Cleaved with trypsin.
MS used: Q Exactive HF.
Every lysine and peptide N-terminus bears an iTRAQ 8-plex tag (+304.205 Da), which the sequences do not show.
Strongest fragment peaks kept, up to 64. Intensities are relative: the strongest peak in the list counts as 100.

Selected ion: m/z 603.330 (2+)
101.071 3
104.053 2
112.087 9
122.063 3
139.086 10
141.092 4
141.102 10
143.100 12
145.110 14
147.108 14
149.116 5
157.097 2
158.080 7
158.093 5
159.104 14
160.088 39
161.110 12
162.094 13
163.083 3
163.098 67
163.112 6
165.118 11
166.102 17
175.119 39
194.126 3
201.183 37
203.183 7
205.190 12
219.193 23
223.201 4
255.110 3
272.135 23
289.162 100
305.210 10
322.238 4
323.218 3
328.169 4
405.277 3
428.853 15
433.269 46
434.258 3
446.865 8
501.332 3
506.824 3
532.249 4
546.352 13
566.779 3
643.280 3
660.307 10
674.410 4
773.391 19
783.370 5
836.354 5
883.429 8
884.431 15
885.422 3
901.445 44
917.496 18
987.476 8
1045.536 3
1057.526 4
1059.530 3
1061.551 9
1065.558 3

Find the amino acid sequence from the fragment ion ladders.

Precursor at m/z 603.330 and 2+, hence neutral mass 1204.645 Da.

Beginning at water plus a proton (19.018), read the y ions from the C-terminus:
y1 175.119: +156.101 = R
y2 289.162: +114.043 = N
y4 532.249: +243.087 = a gap that could be D + Q, or E + N, or G + W
y5 660.307: +128.058 = Q
y6 773.391: +113.084 = L/I
Step from the final y ion to the whole peptide (MH+): 432.26 = Q with the terminal +304.21

b ladder, starting at 1.007 for a proton, read from the N-terminus:
b1 433.269: +432.262 = Q with the terminal +304.21
b2 546.352: +113.083 = L/I
b3 674.410: +128.058 = Q
b5 917.496: +243.086 = a gap that could be D + Q, or E + N, or G + W
Spacing between the final b ion and MH+ minus water: 270.15 = a gap that could be N + R

The steps fix QLQ<gap 243.086>NR, where a mass stands for residues that they leave open. Mass does not tell L from I, so L stands for either.

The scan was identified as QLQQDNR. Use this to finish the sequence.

243.086 = QD (calculated 243.086)
Its calculated mass is 1204.647 Da, and the precursor gives 1204.645.

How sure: 0.99
Identified fragments: 289.162 -> y2, 433.269 -> b1, 175.119 -> y1, 272.135 -> y2-NH3, 773.391 -> y6, 917.496 -> b5, 546.352 -> b2, 305.210 -> cleaved tag, 660.307 -> y5, 112.087 -> imm R-NH3, 158.093 -> y1-NH3, 532.249 -> y4, 674.410 -> b3, 101.071 -> imm Q, 405.277 -> a1, 643.280 -> y5-NH3